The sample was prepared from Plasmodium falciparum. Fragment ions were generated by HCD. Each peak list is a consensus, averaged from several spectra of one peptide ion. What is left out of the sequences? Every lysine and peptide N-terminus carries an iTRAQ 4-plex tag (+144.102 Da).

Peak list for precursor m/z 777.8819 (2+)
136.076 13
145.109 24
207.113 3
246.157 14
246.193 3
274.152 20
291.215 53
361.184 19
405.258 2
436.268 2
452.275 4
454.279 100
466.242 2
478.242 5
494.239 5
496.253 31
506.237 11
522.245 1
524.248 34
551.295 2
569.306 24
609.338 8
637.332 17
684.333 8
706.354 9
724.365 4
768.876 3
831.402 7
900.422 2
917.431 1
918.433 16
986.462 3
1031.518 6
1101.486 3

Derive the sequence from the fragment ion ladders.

Precursor record: m/z 777.8819 | charge 2+ | neutral mass 1553.749 Da.

y ions read from the C-terminal end; the starting point is water plus a proton (19.018):
y1 291.215: +272.197 = K(+144.10)
y2 454.279: +163.064 = Y
y3 569.306: +115.027 = D
y4 684.333: +115.027 = D
y5 831.402: +147.069 = F
y6 918.433: +87.031 = S
y7 1031.518: +113.085 = L/I
From the last y ion to the whole peptide (MH+): 523.24 = residues not identified by this step

In the b series, reading runs from the N-terminus and begins at a proton (1.007):
b1 274.152: +273.145 = E with the terminal +144.10
b2 361.184: +87.032 = S
b3 524.248: +163.064 = Y
b4 637.332: +113.084 = L/I
b5 724.365: +87.033 = S
b7 986.462: +262.097 = possibly D + F, or M + M
b8 1101.486: +115.024 = D
Final b -> MH+ less water: 435.26 = possibly K(+144.10) + Y

ESYLSFDDYK, calculated mass 1553.749 Da, is the peptide that was matched. Caveat: nothing in these steps tells L from I.

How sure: 0.99
Fragment ions: 136.076 immonium Y | 145.109 whole tag | 246.157 a1+ | 274.152 b1+ | 291.215 y1+ | 361.184 b2+ | 436.268 y2-H2O+ | 454.279 y2+ | 496.253 a3+ | 506.237 b3-H2O+ | 524.248 b3+ | 551.295 y3-H2O+ | 569.306 y3+ | 609.338 a4+ | 637.332 b4+ | 684.333 y4+ | 706.354 b5-H2O+ | 724.365 b5+ | 768.876 p-H2O++ | 831.402 y5+ | 900.422 y6-H2O+ | 918.433 y6+ | 986.462 b7+ | 1031.518 y7+ | 1101.486 b8+